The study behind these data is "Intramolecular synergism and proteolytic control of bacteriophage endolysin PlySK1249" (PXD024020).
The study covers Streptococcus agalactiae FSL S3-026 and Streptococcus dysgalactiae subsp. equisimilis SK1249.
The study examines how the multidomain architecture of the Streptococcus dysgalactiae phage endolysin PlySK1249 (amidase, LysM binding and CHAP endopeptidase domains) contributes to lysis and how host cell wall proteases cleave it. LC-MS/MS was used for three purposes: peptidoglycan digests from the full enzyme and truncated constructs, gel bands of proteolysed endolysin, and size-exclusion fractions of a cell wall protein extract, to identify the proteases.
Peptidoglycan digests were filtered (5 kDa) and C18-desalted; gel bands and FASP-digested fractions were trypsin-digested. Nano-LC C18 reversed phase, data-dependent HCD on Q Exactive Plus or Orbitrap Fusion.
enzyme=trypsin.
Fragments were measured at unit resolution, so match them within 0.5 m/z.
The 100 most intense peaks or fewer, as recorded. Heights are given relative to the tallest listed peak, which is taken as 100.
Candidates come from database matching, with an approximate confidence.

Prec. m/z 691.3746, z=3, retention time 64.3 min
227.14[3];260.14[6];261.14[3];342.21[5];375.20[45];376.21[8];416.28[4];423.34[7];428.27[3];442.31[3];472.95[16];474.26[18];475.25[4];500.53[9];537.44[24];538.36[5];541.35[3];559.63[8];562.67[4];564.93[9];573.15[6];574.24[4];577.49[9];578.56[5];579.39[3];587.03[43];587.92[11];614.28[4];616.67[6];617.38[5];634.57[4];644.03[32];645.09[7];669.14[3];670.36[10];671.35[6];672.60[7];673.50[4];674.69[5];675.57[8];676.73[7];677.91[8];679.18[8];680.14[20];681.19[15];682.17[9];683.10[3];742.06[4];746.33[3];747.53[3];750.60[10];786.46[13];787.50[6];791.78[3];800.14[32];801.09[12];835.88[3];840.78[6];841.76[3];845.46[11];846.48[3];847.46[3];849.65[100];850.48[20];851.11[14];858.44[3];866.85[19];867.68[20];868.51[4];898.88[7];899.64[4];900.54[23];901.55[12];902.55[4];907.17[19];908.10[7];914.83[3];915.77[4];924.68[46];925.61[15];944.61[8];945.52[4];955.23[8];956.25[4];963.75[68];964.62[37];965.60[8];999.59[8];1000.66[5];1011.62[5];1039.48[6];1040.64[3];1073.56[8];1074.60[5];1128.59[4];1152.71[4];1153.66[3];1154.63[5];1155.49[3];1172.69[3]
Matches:
#1 RMTDLEVVEVNVNVVDIK - 0.99
Modifications: none
Molecular formula: C89H154N24O30S
Share of listed intensity explained: 53%
Bonds covered: 12 of 17
Residues the ladder does not order: R1-L5, V12-N13
Peaks accounted for:
375.20	y3+
474.26	y4+
786.46	y7+
900.54	y8+
999.59	y9+
500.53	y9++
1128.59	y10+
564.93	y10++
617.38	b5+
746.33	b6+
845.46	b7+
944.61	b8+
472.95	b8++
1073.56	b9+
537.44	b9++
1172.69	b10+
587.03	b10++
644.03	b11++
750.60	b13++
800.14	b14++
849.65	b15++
907.17	b16++
963.75	b17++
670.36	y6-NH3+
376.21	y3+ isotope
475.25	y4+ isotope
787.50	y7+ isotope
846.48	b7+ isotope
901.55	y8+ isotope
945.52	b8+ isotope
1000.66	y9+ isotope
1074.60	b9+ isotope